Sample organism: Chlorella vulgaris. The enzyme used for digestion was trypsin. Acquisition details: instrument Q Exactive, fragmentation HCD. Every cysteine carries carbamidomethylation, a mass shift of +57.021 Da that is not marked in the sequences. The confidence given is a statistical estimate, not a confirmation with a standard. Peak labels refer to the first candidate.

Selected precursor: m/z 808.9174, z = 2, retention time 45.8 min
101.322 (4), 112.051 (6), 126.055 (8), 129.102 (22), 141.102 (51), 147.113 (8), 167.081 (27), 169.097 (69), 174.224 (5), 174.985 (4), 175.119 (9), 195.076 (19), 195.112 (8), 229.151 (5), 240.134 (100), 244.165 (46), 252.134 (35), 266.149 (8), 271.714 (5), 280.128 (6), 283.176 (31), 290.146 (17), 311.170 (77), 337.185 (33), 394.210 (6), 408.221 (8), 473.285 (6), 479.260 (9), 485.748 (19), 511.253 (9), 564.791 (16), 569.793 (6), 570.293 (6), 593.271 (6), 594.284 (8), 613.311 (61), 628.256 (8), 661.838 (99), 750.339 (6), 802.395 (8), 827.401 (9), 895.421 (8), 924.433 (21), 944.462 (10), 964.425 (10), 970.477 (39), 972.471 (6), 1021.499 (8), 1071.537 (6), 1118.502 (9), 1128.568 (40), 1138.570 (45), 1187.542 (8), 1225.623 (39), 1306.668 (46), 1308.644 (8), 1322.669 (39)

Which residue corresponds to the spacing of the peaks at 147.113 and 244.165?
Observed 97.052, residue mass 97.053, matched to proline (P).

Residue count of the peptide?
Residue count: 18.

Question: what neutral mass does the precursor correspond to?
M = (m/z − 1.00728) × 2 = 1615.820 Da.

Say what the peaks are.
y1+ 147.113; y2+ 244.165; y8+ 802.395; y10+ 970.477; y10++ 485.748; y12+ 1138.570; y12++ 569.793; y14+ 1306.668; b2+ 169.097; b3+ 240.134; b4+ 311.170; b5+ 408.221; b6+ 479.260; y1-H2O+ 129.102; a2+ 141.102; a4+ 283.176; internal PAP 266.149; internal APAP 337.185; y12++ M+1 570.293

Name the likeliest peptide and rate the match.
PAAAPAPAPAATGDDVPK
Reliability: 99%

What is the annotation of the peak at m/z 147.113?
m/z 147.113 is assigned as y1+, that is, the last residue (K), charge 1+.

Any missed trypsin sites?
No missed cleavages.